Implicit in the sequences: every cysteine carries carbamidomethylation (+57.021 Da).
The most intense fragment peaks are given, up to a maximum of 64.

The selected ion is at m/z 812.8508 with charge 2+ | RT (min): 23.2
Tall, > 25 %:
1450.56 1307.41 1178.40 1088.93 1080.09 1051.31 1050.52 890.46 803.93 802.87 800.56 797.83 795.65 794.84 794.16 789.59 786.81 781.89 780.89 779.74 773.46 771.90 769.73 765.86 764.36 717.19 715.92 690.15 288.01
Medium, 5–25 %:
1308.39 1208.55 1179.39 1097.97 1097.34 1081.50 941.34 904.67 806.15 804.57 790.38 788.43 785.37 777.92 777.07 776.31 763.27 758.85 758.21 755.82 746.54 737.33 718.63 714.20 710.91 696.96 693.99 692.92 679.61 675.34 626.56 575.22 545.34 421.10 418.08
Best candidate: GM[Oxidation]IEQCTNEEEIR [firm]
Chemical formula: C63H105N19O27S2; Calculated mass: 1623.6869 Da; Explained intensity: 22%; Bond coverage: 10 of 12; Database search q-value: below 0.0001; Organism: Eubacterium limosum; Residues the ladder does not order: G1-M2
Peak annotations: 288.01 is y2, 675.34 is y5, 789.59 is y6, 890.46 is y7, 1050.52 is y8, 1178.40 is y9, 1307.41 is y10, 710.91 is y11++, 575.22 is b5, 1208.55 is b10, 1450.56 is b12, 717.19 is b6-H2O, 1179.39 is y9 13C, 1308.39 is y10 13C

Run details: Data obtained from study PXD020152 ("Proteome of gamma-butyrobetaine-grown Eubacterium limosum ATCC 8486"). The biological source of the sample is Eubacterium limosum. Sample conditions: strain: ATCC 8486; genome: CP019962.1; material: cells; treatment: gamma-butyrobetaine as growth substrate; dose: 50 mM; medium: defined anaerobic low salt medium. Digest: trypsin. The instrument was Orbitrap Fusion. Fragment tolerance: 0.5 m/z.